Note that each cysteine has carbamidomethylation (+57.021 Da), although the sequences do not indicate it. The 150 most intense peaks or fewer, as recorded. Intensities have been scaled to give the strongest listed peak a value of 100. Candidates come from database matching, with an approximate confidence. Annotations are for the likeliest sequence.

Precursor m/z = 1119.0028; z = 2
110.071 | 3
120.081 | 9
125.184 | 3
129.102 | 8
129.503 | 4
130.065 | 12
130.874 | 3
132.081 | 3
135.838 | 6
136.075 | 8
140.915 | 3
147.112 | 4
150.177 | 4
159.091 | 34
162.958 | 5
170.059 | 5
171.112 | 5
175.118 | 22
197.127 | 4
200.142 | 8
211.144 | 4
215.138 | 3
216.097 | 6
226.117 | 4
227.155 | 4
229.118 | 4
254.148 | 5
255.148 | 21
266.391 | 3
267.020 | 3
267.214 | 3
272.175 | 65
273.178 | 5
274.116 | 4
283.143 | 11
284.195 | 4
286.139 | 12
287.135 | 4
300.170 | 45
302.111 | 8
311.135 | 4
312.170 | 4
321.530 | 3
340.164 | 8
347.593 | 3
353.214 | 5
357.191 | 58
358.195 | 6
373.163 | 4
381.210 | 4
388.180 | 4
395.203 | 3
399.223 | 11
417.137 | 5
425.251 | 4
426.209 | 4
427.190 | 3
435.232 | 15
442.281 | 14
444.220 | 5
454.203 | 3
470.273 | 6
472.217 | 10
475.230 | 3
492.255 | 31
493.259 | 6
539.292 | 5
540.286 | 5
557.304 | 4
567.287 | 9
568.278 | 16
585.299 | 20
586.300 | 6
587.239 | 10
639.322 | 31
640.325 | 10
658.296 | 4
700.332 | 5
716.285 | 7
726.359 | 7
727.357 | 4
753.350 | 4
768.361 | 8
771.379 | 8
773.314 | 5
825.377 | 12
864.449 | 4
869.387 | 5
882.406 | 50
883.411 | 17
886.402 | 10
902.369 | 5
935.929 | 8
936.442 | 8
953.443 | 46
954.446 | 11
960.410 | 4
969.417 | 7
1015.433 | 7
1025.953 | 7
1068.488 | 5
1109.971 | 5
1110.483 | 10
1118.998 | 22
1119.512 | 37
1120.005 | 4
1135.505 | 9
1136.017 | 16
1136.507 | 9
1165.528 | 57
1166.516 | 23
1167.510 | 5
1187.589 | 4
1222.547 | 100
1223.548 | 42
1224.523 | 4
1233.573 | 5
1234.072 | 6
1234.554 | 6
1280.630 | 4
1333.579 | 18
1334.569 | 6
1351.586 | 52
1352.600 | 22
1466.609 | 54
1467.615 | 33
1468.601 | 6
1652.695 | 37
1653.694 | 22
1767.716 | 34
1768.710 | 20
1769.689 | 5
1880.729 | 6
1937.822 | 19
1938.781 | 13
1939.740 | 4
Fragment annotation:
imm(F)	120.081
imm(Y)	136.075
imm(W)	159.091
internal LG	171.112
y1	175.118
internal LD	229.118
a2	272.175
a2 iso1	273.178
internal DW-28	274.116
internal LGL	284.195
internal GLD	286.139
b2	300.170
internal DW	302.111
b3	357.191
b3 iso1	358.195
internal LGLD	399.223
internal DWD	417.137
y3	435.232
a4	442.281
b4	470.273
internal GLDW	472.217
y4-17	475.230
y4	492.255
y4 iso1	493.259
a5	557.304
b5-18	567.287
b5	585.299
b5 iso1	586.300
y5	639.322
y5 iso1	640.325
y6	768.361
b6	771.379
y7	825.377
y8	882.406
y8 iso1	883.411
b7	886.402
y9	953.443
y9 iso1	954.446
y18-18^2+	960.410
y18^2+	969.417
b8	1015.433
y19^2+	1025.953
prec-17^2+	1110.483
prec^2+	1118.998
y11	1165.528
y12	1222.547
y12 iso1	1223.548
y13-18	1333.579
y13	1351.586
y13 iso1	1352.600
y14	1466.609
y14 iso1	1467.615
y15	1652.695
y15 iso1	1653.694
y16	1767.716
y16 iso1	1768.710
y18	1937.822
Peptide: WLGLDWDEGPDAGGEFGPYR
Match confidence: 98%
Also possible: none in contention
Chemical formula: C103H137N25O32; Calculated mass: 2235.9861 Da; Mass error: +2.2 ppm; Matched intensity: 71%; Bond coverage: 17 of 19; From protein: glutamate--tRNA ligase (AXG93_1923s1220, A0A176VFJ1); Residues: 155-174; Measured neutral mass: 2235.991 Da; Residues whose order the peaks leave open: P10-D11, P18-Y19

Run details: Organism(s): Marchantia polymorpha. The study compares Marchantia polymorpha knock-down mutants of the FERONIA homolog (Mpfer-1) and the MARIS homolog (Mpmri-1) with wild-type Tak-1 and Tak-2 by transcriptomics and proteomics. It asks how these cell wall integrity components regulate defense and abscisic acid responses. Sample details: run type: fraction series; material: thallus with rhizoids; pooled conditions: Tak-1, Tak-2, Mpfer-1, Mpmri-1; extract: strong cation exchange fractionation; fraction: SCX fraction 8. The proteins were cleaved with trypsin. Setup: Q Exactive Plus, HCD.